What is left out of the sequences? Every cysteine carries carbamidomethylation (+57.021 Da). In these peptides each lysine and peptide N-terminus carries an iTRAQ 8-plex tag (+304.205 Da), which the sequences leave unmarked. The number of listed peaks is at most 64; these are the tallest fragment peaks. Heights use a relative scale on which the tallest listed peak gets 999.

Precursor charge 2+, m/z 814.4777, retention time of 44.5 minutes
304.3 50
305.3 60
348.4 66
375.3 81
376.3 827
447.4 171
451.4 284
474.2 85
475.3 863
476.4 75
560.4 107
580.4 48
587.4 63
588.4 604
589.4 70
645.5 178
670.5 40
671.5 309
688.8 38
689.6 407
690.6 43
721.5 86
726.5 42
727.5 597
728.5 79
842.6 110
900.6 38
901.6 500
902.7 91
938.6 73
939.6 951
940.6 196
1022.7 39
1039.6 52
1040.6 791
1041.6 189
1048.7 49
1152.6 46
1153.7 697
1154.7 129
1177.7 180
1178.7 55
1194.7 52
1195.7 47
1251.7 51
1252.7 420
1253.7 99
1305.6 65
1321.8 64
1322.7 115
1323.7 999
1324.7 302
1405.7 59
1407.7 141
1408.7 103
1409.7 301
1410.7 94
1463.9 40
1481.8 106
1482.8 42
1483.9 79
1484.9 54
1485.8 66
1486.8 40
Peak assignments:
a(1) 348.4
b(1) 376.3
a(2) 447.4
y(1) 451.4
b(2) 475.3
b(2) iso1 476.4
a(3) 560.4
y(2) 580.4
b(3) 588.4
b(3) iso1 589.4
b(4)-H2O 671.5
b(4) 689.6
b(4) iso1 690.6
y(3) 727.5
y(3) iso1 728.5
y(4) 842.6
b(6) 901.6
b(6) iso1 902.7
y(5) 939.6
y(5) iso1 940.6
y(6)-H2O 1022.7
y(6) 1040.6
y(6) iso1 1041.6
b(7) 1048.7
y(7) 1153.7
y(7) iso1 1154.7
b(8) 1177.7
b(8) iso1 1178.7
y(8) 1252.7
y(8) iso1 1253.7
Ranked matches:
  AVITPDFEK	0.99
Calculated monoisotopic mass: 1626.9442 Da
Matched intensity: 71%
Backbone bonds with an ion: 8 of 8
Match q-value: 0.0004
Order not fixed by the main ion series: none

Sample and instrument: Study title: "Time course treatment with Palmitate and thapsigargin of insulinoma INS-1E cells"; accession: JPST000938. Taxon: Rattus rattus. Sample conditions: material: INS-1E insulinoma cells; strain: INS-1E. The proteins underwent trypsin digestion. Instrument and fragmentation method: LTQ Orbitrap Velos, CID. Fragment masses are of low resolution, good to about 0.5 m/z.